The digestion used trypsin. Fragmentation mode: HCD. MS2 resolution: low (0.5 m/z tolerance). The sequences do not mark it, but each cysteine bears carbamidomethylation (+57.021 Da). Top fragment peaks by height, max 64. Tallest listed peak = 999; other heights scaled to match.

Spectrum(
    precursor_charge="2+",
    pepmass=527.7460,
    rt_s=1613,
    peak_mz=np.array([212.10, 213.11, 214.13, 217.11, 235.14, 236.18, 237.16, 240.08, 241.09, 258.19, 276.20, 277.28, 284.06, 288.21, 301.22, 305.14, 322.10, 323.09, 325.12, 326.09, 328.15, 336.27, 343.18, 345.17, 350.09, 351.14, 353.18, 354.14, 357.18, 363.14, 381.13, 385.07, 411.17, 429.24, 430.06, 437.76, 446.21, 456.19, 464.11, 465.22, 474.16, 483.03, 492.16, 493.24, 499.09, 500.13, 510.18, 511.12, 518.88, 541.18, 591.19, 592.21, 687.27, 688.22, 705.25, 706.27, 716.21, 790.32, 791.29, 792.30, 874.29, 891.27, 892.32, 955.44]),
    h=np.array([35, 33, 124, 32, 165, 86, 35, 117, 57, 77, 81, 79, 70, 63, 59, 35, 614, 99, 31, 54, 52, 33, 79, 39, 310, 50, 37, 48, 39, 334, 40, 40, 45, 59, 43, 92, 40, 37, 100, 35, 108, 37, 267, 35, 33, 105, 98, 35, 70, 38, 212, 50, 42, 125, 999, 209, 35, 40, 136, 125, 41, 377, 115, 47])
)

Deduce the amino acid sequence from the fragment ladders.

The precursor ion (m/z 527.7460, charge 2+) has a neutral mass of 1053.477 Da.

Here is the y series, read from the C-terminus and starting from water plus a proton (19.018):
y2 276.20: +257.18 = possibly A + W, or C(+57.02) + P, or E + K/Q, or R + T (order not shown)
y3 363.14: +86.94 = S
y4 492.16: +129.02 = E
y5 591.19: +99.03 = V
y6 705.25: +114.06 = N
y7 891.27: +186.02 = W
Gap from the last y ion to MH+: 163.21 = Y

The b ions, taken from the N-terminus, build up from a proton (1.007):
b2 350.09: +349.08 = possibly W + Y (order not shown)
b3 464.11: +114.02 = N

The steps fix YWNVES<gap 257.18>, where a mass stands for residues that they leave open.

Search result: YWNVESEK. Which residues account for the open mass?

EK accounts for the 257.18 gap (calc. 257.138).
Calculated mass 1053.477 Da; observed 1053.477 Da.

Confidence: 99%
What each peak is:
276.20: y2
322.10: a2
345.17: y3-18
350.09: b2
351.14: b2 iso1
363.14: y3
464.11: b3
465.22: b3 iso1
474.16: y4-18
492.16: y4
493.24: y4 iso1
591.19: y5
592.21: y5 iso1
687.27: y6-18
688.22: y6-17
705.25: y6
706.27: y6 iso1
874.29: y7-17
891.27: y7
892.32: y7 iso1